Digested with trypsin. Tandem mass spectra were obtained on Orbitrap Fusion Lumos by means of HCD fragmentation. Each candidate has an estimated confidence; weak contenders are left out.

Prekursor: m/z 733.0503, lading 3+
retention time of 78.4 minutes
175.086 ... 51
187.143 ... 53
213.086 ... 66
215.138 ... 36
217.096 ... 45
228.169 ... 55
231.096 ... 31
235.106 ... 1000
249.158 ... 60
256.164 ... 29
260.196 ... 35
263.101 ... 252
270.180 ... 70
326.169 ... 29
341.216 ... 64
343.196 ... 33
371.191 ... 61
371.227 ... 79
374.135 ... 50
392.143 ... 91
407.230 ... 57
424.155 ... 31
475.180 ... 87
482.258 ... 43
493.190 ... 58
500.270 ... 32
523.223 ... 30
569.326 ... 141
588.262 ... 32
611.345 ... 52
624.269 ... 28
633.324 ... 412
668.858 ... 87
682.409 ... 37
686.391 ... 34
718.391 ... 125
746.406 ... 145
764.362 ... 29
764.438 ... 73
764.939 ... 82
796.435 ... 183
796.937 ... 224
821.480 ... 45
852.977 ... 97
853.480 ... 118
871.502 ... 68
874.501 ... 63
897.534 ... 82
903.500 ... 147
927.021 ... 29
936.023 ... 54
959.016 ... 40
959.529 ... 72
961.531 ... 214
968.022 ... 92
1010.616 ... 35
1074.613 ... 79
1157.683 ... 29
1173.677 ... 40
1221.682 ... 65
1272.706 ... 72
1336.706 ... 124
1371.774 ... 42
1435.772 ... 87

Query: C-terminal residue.
Lysine, K.

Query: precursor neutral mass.
Applying (m/z − 1.00728) × 3 yields 2196.129 Da.

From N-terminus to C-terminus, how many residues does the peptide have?
18 residues.

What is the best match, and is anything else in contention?
DFETLK(fo)VDFLSKLPEM(ox)LK (prob. 90%)

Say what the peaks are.
235.11 a2 | 633.32 y5 | 263.10 b2 | 796.94 y13++ isotope | 961.53 y8 | 796.44 y13++ | 903.50 y15++ | 746.41 y6 | 569.33 y5-CH4SO | 718.39 y12++ | 1336.71 y11 | 853.48 y14++ isotope | 852.98 y14++ | 968.02 y16++ | 392.14 b3 | 668.86 y11++ | 475.18 b4-H2O | 1435.77 y12 | 764.94 y13-CH4SO++ isotope | 897.53 y8-CH4SO | 1074.61 y9 | 371.23 internal TLK(fo) | 764.44 y13-CH4SO++ | 1272.71 y11-CH4SO | 270.18 internal LK(fo) | 871.50 y15-CH4SO++ | 213.09 internal ET-H2O | 1221.68 y10 | 874.50 y7 | 371.19 internal K(fo)VD | 493.19 b4 | 407.23 y3 | 228.17 internal K(fo)V-CO | 936.02 y16-CH4SO++ | 187.14 internal TL-CO | 611.35 y10++ | 374.14 b3-H2O | 1371.77 y12-CH4SO | 959.02 y16-H2O++ | 682.41 y6-CH4SO | 215.14 internal TL | 1010.62 y9-CH4SO | 260.20 y2 | 686.39 y12-CH4SO++ | 588.26 b5-H2O | 500.27 internal ETLK(fo) | 231.10 internal ET | 1157.68 y10-CH4SO | 256.16 internal K(fo)V

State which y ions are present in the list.
y2, y3, y5, y6, y7, y8, y9, y10, y11, y12, y13, y14, y15 and y16.

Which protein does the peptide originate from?
Glutathione S-transferase class-mu 26 kDa isozyme (P08515, Schistosoma japonicum), residues 114 to 131.

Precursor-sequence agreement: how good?
Since the calculated m/z is 733.0535, the error works out to -4.4 ppm.

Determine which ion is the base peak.
m/z 235.106 represents a2, namely the first 2 residues (DF), charge 1+, minus CO.